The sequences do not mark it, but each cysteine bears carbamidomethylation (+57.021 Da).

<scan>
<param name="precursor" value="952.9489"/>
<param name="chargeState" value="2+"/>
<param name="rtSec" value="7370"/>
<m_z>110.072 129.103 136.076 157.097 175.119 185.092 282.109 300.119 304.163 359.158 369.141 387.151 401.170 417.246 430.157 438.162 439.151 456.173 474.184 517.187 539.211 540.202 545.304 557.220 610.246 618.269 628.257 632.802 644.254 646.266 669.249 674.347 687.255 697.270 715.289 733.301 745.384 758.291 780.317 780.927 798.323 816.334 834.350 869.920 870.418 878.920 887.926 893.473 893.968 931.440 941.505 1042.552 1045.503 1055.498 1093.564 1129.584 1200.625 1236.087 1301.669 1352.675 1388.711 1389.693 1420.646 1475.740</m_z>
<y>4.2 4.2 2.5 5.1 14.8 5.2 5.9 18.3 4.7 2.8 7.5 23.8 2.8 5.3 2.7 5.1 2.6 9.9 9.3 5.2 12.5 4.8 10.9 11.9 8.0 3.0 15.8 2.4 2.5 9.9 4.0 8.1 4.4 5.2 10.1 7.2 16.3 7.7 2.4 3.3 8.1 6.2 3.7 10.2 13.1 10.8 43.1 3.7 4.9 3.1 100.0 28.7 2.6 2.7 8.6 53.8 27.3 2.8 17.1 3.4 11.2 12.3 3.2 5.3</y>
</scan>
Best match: [Carbamyl]-SPSDSSTASTPVAEQIER
Probability: 99%
Modified residues: carbamylation on the N-terminus
Formula: C76H125N23O34
Precursor error: +3.8 ppm
Matched intensity: 66%
Cleavages seen: 14 of 17
Protein match: Drebrin (DBN1, Q16643)
Location: 337-354
Observed mass: 1903.883 Da
Order not fixed by the main ion series: P2-D4, P11-V12
Ions assigned: 157.097 = internal-PS-28, 175.119 = y1, 185.092 = internal-PS, 282.109 = internal-PSD-18, 300.119 = internal-PSD, 304.163 = y2, 387.151 = internal-PSDS, 417.246 = y3, 430.157 = b4, 474.184 = internal-PSDSS, 517.187 = b5, 545.304 = y4, 674.347 = y5, 687.255 = b7-18, 745.384 = y6, 758.291 = b8-18, 878.920 = y17-18^2, 887.926 = y17^2, 941.505 = y8, 1042.552 = y9, 1129.584 = y10, 1200.625 = y11, 1301.669 = y12, 1388.711 = y13, 1475.740 = y14

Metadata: Taxon: Homo sapiens. Cleaved with trypsin. Fragmentation type: HCD.